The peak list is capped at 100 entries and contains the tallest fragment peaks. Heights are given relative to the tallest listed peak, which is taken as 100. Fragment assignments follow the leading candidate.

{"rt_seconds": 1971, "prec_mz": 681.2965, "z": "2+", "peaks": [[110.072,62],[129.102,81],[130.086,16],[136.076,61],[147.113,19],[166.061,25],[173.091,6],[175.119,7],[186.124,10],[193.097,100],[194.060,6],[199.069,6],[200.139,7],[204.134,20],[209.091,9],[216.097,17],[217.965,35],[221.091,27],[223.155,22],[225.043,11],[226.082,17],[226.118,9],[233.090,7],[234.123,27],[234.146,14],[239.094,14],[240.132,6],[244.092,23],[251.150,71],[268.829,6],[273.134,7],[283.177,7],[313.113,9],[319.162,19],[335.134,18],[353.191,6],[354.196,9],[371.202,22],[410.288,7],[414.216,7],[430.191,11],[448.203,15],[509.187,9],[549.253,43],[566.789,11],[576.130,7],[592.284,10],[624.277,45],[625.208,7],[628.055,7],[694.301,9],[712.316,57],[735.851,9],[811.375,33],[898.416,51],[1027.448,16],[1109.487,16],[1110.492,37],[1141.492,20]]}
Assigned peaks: 193.097 is a2+, 129.102 is y1-H2O+, 136.076 is Imm-Y, 712.316 is y6+, 898.416 is y8+, 549.253 is y5+, 811.375 is y7+, 221.091 is b2+, 244.092 is int NE, 204.134 is y2+, 1141.492 is y10+, 147.113 is y1+, 319.162 is y3+, 335.134 is b3+, 216.097 is int NE-CO, 226.082 is int NE-H2O, 1027.448 is y9+, 130.086 is y1-NH3+, 448.203 is y4+, 430.191 is y4-H2O+, 186.124 is y2-H2O+, 694.301 is y6-H2O+, 509.187 is int YTED
Top candidate: GYNESVYTEDGK 99%
PTMs: none; Chemical formula: C58H84N14O24; Calculated mass: 1360.5783 Da; Cleavages seen: 10 of 11; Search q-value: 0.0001; Organism: Mus musculus

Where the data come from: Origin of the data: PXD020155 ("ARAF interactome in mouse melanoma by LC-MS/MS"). Source organism: Mus musculus. Enzymatic digestion was performed using trypsin. How were the spectra acquired? On Q Exactive HF-X, using HCD.